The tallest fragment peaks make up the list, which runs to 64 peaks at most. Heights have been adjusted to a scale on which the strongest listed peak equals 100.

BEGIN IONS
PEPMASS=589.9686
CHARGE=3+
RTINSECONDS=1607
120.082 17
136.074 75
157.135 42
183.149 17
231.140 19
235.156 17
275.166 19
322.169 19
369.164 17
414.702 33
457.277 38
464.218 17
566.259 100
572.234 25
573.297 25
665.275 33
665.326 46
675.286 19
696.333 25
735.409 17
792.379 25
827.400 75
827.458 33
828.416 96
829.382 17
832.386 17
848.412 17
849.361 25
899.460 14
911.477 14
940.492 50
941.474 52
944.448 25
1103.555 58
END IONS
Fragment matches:
566.259 y4
665.326 y5
828.416 y6
414.702 y6++
941.474 y7
457.277 b4
827.400 b8
940.492 b9
1103.555 b10
120.082 Imm-F
136.074 Imm-Y
Leading candidate: KSQLPSDALYVEDFR
Certainty: 90%
Modifications: none | Precursor mass error: +0.0 ppm | Intensity explained: 56% | Bond coverage: 5 of 14 | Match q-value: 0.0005 | Source protein: Uncharacterized protein (T265_05092, A0A074ZKU5) | Residues: 140-154 | Taxon: Opisthorchis viverrini | Order taken from the database: K1-L4, P5-A8, E12-R15

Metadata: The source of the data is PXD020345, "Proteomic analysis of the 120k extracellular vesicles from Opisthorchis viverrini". Species: Opisthorchis viverrini. Conditions of this sample: material: 120k extracellular vesicles from adult worm excretory/secretory products; medium: RPMI 1640 with 1% glucose; extract: intravesicular cargo proteins (sonication release); fraction: gel slice 3. The digestion used trypsin. Instrument for these spectra: TripleTOF 6600.